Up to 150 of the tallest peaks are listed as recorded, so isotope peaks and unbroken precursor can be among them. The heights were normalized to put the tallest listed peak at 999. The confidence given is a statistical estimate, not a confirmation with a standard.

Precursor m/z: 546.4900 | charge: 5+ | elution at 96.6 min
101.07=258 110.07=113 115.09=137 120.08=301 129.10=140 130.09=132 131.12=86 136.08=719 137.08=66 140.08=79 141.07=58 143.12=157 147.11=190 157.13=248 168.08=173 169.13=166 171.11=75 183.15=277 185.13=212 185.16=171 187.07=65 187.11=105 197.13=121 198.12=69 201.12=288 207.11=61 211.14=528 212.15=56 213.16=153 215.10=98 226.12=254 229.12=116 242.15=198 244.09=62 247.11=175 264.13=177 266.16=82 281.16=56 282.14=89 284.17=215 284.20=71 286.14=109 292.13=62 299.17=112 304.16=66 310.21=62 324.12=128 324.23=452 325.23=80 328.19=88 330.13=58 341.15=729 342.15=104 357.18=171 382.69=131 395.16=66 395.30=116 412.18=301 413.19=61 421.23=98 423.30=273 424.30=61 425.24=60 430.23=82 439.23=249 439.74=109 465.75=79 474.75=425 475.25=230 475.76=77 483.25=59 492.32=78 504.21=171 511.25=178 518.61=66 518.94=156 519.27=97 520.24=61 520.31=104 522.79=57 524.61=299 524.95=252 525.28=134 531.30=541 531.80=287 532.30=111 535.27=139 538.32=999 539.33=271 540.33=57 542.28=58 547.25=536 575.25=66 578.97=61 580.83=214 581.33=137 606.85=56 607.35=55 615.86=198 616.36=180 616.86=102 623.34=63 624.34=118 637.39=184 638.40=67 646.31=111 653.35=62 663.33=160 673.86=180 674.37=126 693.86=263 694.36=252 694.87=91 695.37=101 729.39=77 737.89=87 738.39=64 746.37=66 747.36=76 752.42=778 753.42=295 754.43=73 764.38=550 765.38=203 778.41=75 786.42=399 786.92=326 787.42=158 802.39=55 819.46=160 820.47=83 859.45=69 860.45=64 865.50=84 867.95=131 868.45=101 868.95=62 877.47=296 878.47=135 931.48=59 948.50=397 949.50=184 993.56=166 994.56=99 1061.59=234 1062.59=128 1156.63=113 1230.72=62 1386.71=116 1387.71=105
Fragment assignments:
- y1 +K, 147.11
- y2 +H, 284.17
- y3 +H, 421.23
- y4 +N, 535.27
- y5 +Q, 663.33
- y6 +T, 764.38
- y6(2+), 382.69
- y7 +L, 877.47
- y7(2+), 439.23
- y8 +A, 948.50
- y8(2+), 474.75
- y9 +L, 1061.59
- y9(2+), 531.30
- y10(2+) +V, 580.83
- y12(2+) +DA, 673.86
- y13(2+) +Q, 737.89
- y14(2+) +P, 786.42
- y14(3+), 524.61
- y15(2+) +Y, 867.95
- y15(3+), 578.97
- b2 +PL, 211.14
- b3 +L, 324.23
- b4 +V, 423.30
- b5 +D, 538.32
- b6 +V, 637.39
- b7 +D, 752.42
- b8 +L, 865.50
- b9 +Q, 993.56
- b10 +Y, 1156.63
- y1-H2O, 129.10
- y1-NH3, 130.09
- y2-H2O, 266.16
- y5-NH3, 646.31
- y6-H2O, 746.37
- y6-NH3, 747.36
- y7-H2O, 859.45
- y7-H2O(2+), 430.23
- y8-H2O(2+), 465.75
- y9-NH3(2+), 522.79
- b5-H2O, 520.31
- a2, 183.15
- a4, 395.30
- internal AV-CO, 143.12
- internal LA-CO, 157.13
- internal AV, 171.11
- internal LA, 185.13
- internal LV-CO, 185.16
- internal DA, 187.07
- internal VD-CO, 187.11
- internal PQ-CO, 198.12
- internal DL-CO, 201.12
- internal LV, 213.16
- internal VD, 215.10
- internal PQ, 226.12
- internal DL, 229.12
- internal LQ, 242.15
- internal QD, 244.09
- internal QY-CO, 264.13
- internal AVL, 284.20
- internal DAV, 286.14
- internal QY, 292.13
- internal LVD, 328.19
- internal DVD, 330.13
- internal PQD, 341.15
- internal DLQ, 357.18
- internal PQDA, 412.18
- internal YPQD, 504.21
- internal PQDAV, 511.25
- internal DLQY, 520.24
- internal PQDAVL, 624.34
- immonium Q, 101.07
- immonium H, 110.07
- immonium Y, 136.08
- immonium Y isotope, 137.08
- b2 isotope, 212.15
- b3 isotope, 325.23
- internal PQD isotope, 342.15
- internal PQDA isotope, 413.19
- b4 isotope, 424.30
- y7(2+) isotope, 439.74
- y8(2+) isotope, 475.25
- y8(2+) 2nd isotope, 475.76
- y14(3+) isotope, 524.95
- y14(3+) 2nd isotope, 525.28
- y9(2+) isotope, 531.80
- y9(2+) 2nd isotope, 532.30
- b5 isotope, 539.33
- b5 2nd isotope, 540.33
- y10(2+) isotope, 581.33
- b6 isotope, 638.40
- y12(2+) isotope, 674.37
- y13(2+) isotope, 738.39
- b7 isotope, 753.42
- b7 2nd isotope, 754.43
- y6 isotope, 765.38
- y14(2+) isotope, 786.92
- y14(2+) 2nd isotope, 787.42
- y7-H2O isotope, 860.45
- y15(2+) isotope, 868.45
- y15(2+) 2nd isotope, 868.95
- y7 isotope, 878.47
- y8 isotope, 949.50
- b9 isotope, 994.56
- y9 isotope, 1062.59
Sequences that fit:
1. PLLVDVDLQYPQDAVLALTQNHHK isolated at M+1: 0.85
Formula: C123H195N33O37 | Calculated mass: 2726.4392 Da | Share of listed intensity explained: 79% | Cleavages seen: 21 of 23 | Taxon: Homo sapiens | Stretches of unproven order: P1-L2, D13-A14

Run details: Source organism: Homo sapiens. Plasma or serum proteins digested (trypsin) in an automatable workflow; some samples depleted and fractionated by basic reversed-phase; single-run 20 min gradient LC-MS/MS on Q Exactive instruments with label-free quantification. The protein sample was treated with trypsin for digestion. Fragmentation method: HCD.